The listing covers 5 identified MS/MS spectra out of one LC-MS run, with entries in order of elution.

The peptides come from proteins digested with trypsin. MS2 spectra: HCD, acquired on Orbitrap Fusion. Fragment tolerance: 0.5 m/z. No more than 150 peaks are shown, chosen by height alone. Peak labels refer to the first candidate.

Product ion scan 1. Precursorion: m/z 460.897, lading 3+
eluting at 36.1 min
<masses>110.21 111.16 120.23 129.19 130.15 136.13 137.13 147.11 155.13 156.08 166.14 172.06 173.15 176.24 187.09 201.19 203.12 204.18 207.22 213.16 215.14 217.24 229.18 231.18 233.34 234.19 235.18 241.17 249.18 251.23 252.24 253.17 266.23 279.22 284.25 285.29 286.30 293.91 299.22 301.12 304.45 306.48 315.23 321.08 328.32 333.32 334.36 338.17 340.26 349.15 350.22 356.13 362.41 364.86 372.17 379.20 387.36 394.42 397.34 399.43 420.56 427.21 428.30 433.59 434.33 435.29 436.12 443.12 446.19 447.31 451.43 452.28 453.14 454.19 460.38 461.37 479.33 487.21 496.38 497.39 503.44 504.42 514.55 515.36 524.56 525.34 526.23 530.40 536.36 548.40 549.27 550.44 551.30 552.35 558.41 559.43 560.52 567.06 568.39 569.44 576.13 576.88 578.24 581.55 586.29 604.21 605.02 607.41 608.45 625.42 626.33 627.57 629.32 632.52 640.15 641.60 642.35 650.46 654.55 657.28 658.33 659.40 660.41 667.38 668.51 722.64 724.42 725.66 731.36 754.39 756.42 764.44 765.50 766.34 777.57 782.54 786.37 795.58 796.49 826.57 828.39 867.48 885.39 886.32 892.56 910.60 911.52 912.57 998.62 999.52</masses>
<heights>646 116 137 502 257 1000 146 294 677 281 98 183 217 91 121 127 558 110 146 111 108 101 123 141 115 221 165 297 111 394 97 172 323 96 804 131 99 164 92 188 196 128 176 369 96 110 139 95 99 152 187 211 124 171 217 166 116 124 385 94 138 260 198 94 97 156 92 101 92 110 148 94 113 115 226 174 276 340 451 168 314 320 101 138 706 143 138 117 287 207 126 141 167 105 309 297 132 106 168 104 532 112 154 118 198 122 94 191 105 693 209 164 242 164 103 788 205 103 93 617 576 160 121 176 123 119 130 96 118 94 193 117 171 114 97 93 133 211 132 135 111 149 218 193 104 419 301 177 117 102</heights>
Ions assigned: 147.11 -> y1 +K; 284.25 -> y2 +H; 397.34 -> y3 +L; 496.38 -> y4 +V; 625.42 -> y5 +E; 724.42 -> y6 +V; 795.58 -> y7 +A; 910.60 -> y8 +D; 524.56 -> y9++ +H; 576.13 -> y10++ +C; 641.60 -> y11++ +M; 231.18 -> b2 +VM; 586.29 -> b5 +CHD; 657.28 -> b6 +A; 756.42 -> b7 +V; 885.39 -> b8 +E; 129.19 -> y1-H2O; 213.16 -> b2-H2O; 203.12 -> a2; 266.23 -> y2-H2O or y7+++; 110.21 -> H immonium; 497.39 -> y4 13C; 626.33 -> y5 13C; 796.49 -> y7 13C; 911.52 -> y8 13C
Sequence: VMCHDAVEVLHK
Conf.: 0.90

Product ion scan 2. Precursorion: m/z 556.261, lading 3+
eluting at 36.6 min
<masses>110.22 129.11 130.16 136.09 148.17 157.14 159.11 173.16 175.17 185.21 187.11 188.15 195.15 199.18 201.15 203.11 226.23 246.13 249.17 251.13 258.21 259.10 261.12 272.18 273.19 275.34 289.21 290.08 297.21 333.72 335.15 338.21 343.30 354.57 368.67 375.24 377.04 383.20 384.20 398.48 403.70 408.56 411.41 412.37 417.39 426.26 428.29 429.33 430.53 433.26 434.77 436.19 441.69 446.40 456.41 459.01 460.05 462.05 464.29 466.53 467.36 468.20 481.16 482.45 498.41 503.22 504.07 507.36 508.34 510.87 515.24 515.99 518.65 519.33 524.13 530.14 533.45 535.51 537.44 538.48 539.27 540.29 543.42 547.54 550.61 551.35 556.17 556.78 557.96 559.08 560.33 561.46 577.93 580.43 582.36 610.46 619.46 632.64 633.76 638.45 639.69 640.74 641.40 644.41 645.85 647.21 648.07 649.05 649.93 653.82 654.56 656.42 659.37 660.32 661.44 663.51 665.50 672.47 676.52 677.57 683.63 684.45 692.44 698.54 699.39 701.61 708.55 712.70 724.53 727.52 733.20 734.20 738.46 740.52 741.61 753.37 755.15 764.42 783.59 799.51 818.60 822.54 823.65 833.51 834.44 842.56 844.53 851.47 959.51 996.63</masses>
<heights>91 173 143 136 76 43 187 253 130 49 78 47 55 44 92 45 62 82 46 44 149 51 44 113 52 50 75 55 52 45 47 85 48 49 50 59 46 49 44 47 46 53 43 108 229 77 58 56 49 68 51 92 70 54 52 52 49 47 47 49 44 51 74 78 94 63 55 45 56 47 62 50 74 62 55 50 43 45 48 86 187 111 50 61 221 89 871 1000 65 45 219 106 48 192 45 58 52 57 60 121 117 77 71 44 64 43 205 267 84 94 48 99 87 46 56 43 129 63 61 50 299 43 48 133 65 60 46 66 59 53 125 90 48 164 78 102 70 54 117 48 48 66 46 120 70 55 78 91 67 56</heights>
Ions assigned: 175.17 -> y1 +R; 335.15 -> y3 +GC; 436.19 -> y4 +T; 539.27 -> y5 +C; 638.45 -> y6 +V; 753.37 -> y7 +D; 580.43 -> y10++ +YDK; 649.05 -> y11++ +H; 698.54 -> y12++ +V; 755.15 -> y13++ +I; 783.59 -> y14++ +G; 159.11 -> b2 +TG; 272.18 -> b3 +I; 508.34 -> b5 +VH; 550.61 -> precursor-H2O+++; 110.22 -> H immonium; 136.09 -> Y immonium
Sequence: TGIVHYDKDVCTGCR
Conf.: 0.90

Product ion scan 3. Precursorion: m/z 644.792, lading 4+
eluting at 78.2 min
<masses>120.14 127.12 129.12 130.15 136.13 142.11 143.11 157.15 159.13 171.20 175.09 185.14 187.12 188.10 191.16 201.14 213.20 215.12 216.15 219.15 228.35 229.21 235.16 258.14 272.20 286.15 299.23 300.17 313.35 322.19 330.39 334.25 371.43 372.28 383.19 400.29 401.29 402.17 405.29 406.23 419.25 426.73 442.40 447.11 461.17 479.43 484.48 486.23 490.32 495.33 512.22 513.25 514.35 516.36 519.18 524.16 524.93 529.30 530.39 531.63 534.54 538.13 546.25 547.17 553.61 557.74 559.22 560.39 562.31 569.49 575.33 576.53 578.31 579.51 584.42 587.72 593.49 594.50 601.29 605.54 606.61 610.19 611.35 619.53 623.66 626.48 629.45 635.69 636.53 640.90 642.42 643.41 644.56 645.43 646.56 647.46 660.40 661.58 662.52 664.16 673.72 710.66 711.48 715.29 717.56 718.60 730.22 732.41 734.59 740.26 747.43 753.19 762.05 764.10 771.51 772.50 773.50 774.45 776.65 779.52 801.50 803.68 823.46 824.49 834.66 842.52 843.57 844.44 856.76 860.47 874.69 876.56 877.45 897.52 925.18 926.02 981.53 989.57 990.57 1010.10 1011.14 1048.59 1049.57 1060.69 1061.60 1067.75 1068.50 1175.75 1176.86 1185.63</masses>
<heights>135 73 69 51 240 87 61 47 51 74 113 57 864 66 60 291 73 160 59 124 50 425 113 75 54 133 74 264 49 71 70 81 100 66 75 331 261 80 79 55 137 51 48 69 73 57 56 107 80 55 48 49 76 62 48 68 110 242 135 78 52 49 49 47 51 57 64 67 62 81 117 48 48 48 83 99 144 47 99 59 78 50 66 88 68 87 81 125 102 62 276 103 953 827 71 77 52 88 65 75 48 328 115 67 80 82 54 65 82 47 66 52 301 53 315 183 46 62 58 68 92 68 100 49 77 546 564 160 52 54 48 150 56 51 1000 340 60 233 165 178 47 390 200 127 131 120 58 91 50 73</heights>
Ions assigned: 175.09 -> y1 +R; 322.19 -> y2 +F; 823.46 -> y7; 1048.59 -> y9 +PQ; 524.93 -> y9++; 1185.63 -> y10 +H; 593.49 -> y10++; 710.66 -> y12++ +PH; 762.05 -> y13++ +C; 843.57 -> y14++ +Y; 925.18 -> y15++ +Y; 1010.10 -> y17++ +GI; 1067.75 -> y18++ +D; 215.12 -> b2 +DV; 801.50 -> b21+++; 187.12 -> a2; 120.14 -> F immonium; 136.13 -> Y immonium; 824.49 -> y7 13C; 1049.57 -> y9 13C
Sequence: DVDLDGIYYCPHHPQGSVEEFR
Conf.: 0.90

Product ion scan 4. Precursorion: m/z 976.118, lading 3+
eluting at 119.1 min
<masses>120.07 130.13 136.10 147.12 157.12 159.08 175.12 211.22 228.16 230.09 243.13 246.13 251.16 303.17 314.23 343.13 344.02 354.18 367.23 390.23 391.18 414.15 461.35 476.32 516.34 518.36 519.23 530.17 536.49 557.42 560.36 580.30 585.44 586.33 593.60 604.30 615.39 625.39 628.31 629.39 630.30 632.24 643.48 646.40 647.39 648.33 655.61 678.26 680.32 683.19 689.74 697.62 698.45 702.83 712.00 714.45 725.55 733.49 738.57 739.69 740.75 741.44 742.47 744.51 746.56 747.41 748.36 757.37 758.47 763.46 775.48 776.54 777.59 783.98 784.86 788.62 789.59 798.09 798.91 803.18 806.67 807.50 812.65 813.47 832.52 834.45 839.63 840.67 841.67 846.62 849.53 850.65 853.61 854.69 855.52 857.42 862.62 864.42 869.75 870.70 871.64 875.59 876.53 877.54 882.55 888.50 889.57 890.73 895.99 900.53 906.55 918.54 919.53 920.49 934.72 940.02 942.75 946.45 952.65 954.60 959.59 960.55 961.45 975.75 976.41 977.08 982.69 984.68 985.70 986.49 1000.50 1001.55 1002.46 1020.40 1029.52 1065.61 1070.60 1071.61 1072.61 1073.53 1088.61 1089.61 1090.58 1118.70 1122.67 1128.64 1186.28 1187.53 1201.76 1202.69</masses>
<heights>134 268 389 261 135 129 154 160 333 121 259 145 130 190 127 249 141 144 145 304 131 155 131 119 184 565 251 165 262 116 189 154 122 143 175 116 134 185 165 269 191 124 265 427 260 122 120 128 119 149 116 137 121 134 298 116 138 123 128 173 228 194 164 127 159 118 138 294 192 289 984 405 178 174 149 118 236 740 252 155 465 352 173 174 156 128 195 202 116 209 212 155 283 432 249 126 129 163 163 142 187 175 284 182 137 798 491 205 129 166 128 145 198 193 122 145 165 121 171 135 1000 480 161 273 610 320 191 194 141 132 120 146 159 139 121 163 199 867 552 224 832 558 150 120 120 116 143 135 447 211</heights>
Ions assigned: 147.12 -> y1 +K; 246.13 -> y2 +V; 303.17 -> y3 +G; 390.23 -> y4 +S; 461.35 -> y5 +A; 518.36 -> y6 +G; 646.40 -> y7 +Q; 775.48 -> y8 +E; 888.50 -> y9 +L; 959.59 -> y10 +A; 1088.61 -> y11 +E; 1201.76 -> y12 +L; 834.45 -> y16++; 228.16 -> b2 +LN; 343.13 -> b3 +D; 414.15 -> b4 +A; 712.00 -> b14++; 763.46 -> b15++ +C; 806.67 -> b16++ +S; 984.68 -> b19++ +ILE; 130.13 -> y1-NH3; 629.39 -> y7-NH3; 1070.60 -> y11-H2O; 1071.61 -> y11-NH3; 136.10 -> Y immonium; 519.23 -> y6 13C; 776.54 -> y8 13C; 889.57 -> y9 13C; 960.55 -> y10 13C; 1072.61 -> y11-NH3 13C; 1089.61 -> y11 13C; 1202.69 -> y12 13C
Sequence: LNDACCGTAHSSVYCSILEALEQGASGVK
Conf.: 0.90

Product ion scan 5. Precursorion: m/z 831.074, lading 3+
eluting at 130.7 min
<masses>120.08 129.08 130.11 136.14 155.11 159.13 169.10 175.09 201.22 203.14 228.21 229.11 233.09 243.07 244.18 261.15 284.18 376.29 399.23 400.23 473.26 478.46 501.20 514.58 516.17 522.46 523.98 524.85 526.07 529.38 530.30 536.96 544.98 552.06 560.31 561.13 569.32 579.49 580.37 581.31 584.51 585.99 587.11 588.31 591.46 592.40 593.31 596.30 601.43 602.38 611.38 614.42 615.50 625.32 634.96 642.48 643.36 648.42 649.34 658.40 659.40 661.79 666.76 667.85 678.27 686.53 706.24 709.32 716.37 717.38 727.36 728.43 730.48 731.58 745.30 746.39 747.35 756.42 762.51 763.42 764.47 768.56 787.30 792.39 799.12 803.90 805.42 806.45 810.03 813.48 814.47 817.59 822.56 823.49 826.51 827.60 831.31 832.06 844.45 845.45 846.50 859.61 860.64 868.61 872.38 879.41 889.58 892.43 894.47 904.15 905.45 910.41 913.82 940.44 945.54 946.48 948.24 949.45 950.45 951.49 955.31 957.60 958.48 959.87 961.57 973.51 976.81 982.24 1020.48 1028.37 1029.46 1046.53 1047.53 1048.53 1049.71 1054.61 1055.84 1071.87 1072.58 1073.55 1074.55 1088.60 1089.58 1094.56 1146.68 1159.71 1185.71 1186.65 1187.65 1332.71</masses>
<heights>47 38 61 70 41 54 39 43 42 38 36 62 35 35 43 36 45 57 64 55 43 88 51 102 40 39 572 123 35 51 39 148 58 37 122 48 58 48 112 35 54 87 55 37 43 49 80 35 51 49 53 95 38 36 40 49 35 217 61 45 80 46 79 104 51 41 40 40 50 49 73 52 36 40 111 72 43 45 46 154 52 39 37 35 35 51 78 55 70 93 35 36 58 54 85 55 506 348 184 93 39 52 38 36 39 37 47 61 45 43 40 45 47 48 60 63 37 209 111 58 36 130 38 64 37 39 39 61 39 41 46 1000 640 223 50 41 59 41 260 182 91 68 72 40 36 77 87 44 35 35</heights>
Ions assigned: 175.09 -> y1 +R; 478.46 -> y4 +SIC; 591.46 -> y5 +L; 648.42 -> y6 +G; 763.42 -> y7 +D; 892.43 -> y8 +E; 949.45 -> y9 +G; 1046.53 -> y10 +P; 523.98 -> y10++; 1159.71 -> y11 +L; 580.37 -> y11++; 501.20 -> b4; 614.42 -> b5 +L; 745.30 -> b6 +M; 844.45 -> b7 +V; 957.60 -> b8 +L; 1072.58 -> b9 +D; 536.96 -> b9++; 1185.71 -> b10 +L; 593.31 -> b10++; 1332.71 -> b11 +M[+15.9949]; 596.30 -> b5-H2O; 727.36 -> b6-H2O; 826.51 -> b7-H2O; 120.08 -> F immonium; 615.50 -> b5 13C; 649.34 -> y6 13C; 764.47 -> y7 13C; 827.60 -> b7-H2O 13C; 845.45 -> b7 13C; 950.45 -> y9 13C; 958.48 -> b8 13C; 1047.53 -> y10 13C; 1073.55 -> b9 13C; 1186.65 -> b10 13C
Sequence: ESFHLMVLDLM[+15.9949]LPGEDGLSICR
Conf.: 0.90